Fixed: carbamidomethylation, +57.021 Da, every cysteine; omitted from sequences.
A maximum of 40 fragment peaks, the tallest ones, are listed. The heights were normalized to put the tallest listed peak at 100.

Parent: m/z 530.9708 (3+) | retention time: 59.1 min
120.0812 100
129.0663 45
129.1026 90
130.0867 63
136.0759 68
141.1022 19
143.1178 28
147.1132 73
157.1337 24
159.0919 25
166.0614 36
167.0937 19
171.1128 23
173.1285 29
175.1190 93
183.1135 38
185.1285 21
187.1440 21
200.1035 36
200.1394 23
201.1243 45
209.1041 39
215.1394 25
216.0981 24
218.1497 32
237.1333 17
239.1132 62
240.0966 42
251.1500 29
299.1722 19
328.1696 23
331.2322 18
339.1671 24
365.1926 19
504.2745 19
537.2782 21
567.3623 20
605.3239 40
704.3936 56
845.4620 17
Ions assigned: y1 at 147.1132; y2 at 218.1497; y3 at 331.2322; y5 at 567.3623; y1-18 at 129.1026; y1-17 at 130.0867; y2-18 at 200.1394; y2-17 at 201.1243; b2-18 at 239.1132; b2-17 at 240.0966; b3-17 at 339.1671; b5-18 at 537.2782; int(QVA) at 299.1722; int(QHV) at 365.1926
Suggested sequence: QQVAQVELQHVLAK
Conf.: highly likely, 90%
PTMs: none
Calculated mass: 1589.8889 Da
Precursor error: +1.0 ppm
Explained intensity: 38%
Protein: Protein CyaE (PMI1266, B4F2W1)
Protein positions: 234-247
Organism: Proteus mirabilis
Stretches of unproven order: Q1-Q9, H10-V11

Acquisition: Organisms in this study: Candida albicans and Proteus mirabilis HI4320. The study asks why coinfection of enterocytes with Candida albicans and Proteus mirabilis causes more host cell damage than either microbe alone. For proteomics, P. mirabilis was grown in plain cell culture medium (KBM) or in Candida-conditioned KBM (CCM) for 5 h. Bacterial pellets (proteome) and supernatants (secretome) were analysed to compare hemolysin HpmA abundance. Sample details: strain: HI4320; medium: KBM cell culture medium; treatment: none (unconditioned medium); time: 5 h. Enzyme used for proteolysis: trypsin. For these measurements the instrument was Q Exactive HF.